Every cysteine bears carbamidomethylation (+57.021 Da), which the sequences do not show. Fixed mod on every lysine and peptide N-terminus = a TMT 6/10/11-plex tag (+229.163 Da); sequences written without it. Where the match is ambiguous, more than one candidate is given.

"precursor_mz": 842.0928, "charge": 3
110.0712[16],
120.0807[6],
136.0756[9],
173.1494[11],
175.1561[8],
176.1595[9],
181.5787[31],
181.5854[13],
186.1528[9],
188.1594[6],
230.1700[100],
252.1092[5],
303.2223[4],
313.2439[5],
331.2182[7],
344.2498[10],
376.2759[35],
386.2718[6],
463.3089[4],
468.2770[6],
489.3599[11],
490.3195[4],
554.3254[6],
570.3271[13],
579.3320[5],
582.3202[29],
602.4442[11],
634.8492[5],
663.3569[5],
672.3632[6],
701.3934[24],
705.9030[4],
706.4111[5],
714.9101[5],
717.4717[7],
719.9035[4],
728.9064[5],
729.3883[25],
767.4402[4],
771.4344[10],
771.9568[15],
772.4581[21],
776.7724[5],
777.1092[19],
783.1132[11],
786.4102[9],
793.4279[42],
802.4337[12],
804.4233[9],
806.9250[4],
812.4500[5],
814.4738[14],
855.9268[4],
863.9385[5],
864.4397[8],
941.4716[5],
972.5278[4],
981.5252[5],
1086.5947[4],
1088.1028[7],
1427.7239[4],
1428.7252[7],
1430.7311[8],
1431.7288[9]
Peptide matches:
* RS[Phospho]FS[Phospho]DVRNVIEDDIIK	90%
Mods: phosphorylation on S2 and phosphorylation on S4 | Calculated mass: 2523.2541 Da | Explained intensity: 29% | Cleavages seen: 6 of 15 | Neutral mass: 2523.257 Da
Labelled peaks: imm F (120.08) | whole tag (230.17) | y1 (376.28) | b1 (386.27) | y2 (489.36) | y3 (602.44) | y4 (717.47) | y11(2+) (771.96) | y11(2+)+i (772.46)

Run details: Species sampled: Plasmodium falciparum 3D7. Saponin-lysed schizont pellets, urea lysis, LysC/trypsin digestion, TMT10plex labelling and pooling, SMOAC (TiO2 then Fe-NTA) phosphopeptide enrichment, basic reversed-phase fractionation; Orbitrap Eclipse with HCD MS2 or SPS-MS3 acquisition. Experimental condition: strain: 3D7 DiCre PP7-HA:loxP; material: schizonts (saponin-lysed parasite pellet); medium: RPMI 1640 with Albumax II in human erythrocytes; extract: SMOAC phosphopeptide enrichment, basic reversed-phase fractionation; tmt channels: vehicle (DMSO) vs rapamycin-induced PP7 disruption, 5 each; fraction: fraction 4. The protease here was trypsin. Mass spectrometer Orbitrap Eclipse, fragmentation HCD.